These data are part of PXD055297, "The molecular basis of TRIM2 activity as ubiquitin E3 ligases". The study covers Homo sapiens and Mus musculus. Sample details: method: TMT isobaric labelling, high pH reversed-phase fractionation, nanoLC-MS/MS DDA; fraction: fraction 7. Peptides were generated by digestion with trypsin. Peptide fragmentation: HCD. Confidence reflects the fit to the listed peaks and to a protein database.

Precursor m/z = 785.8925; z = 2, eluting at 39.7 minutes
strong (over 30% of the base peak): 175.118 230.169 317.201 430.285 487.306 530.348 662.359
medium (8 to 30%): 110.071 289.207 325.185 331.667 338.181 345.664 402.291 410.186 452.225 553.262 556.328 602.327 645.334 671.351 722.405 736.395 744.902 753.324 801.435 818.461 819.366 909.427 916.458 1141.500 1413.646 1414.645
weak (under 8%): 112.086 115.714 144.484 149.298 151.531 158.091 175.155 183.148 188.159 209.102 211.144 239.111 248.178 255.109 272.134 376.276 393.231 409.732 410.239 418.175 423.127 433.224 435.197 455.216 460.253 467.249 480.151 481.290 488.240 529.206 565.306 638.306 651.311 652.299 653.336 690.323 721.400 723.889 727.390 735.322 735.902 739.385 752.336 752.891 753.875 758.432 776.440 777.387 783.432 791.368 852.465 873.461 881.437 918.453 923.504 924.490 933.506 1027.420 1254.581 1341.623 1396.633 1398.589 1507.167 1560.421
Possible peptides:
- [+229.1629]-SIGC[+47.9847]DRPINYR (good)
Modifications: a TMT 6/10/11-plex tag on the N-terminus and trioxidation on C4; Chemical formula: C62[13C]4H108N19[15N]O22S; Theoretical neutral mass: 1569.7772 Da; Precursor error: -4.3 ppm; Share of listed intensity explained: 57%; Backbone bonds with an ion: 10 of 10; From protein: Prostaglandin reductase-3 (Ptgr3, Q8BGC4); Position in protein: 215-225; Residues the ladder does not order: none
Fragment assignments: immonium R-NH3 = 112.086 | y1-NH3 = 158.091 | y1 = 175.118 | int. PI-CO = 183.148 | int. PI = 211.144 | whole tag = 230.169 | int. DR = 272.134 | a1 = 289.207 | b1 = 317.201 | int. PIN = 325.185 | y2 = 338.181 | a2 = 402.291 | y6 2+ = 409.732 | int. C[+47.9847]DR = 423.127 | b2 = 430.285 | y3-NH3 = 435.197 | y3 = 452.225 | b6 2+ = 455.216 | y7 2+ = 467.249 | int. GC[+47.9847]DR = 480.151 | int. RPIN = 481.290 | b3 = 487.306 | y4 = 565.306 | b4 = 638.306 | y5-NH3 = 645.334 | y5 = 662.359 | b10-NH3 2+ = 690.323 | b5-H2O = 735.322 | b5 = 753.324 | prec-NH3 2+ = 777.387 | y6-NH3 = 801.435 | y6 = 818.461 | a6 = 881.437 | b6 = 909.427 | y7-NH3 = 916.458 | y9 = 1141.500 | y10 = 1254.581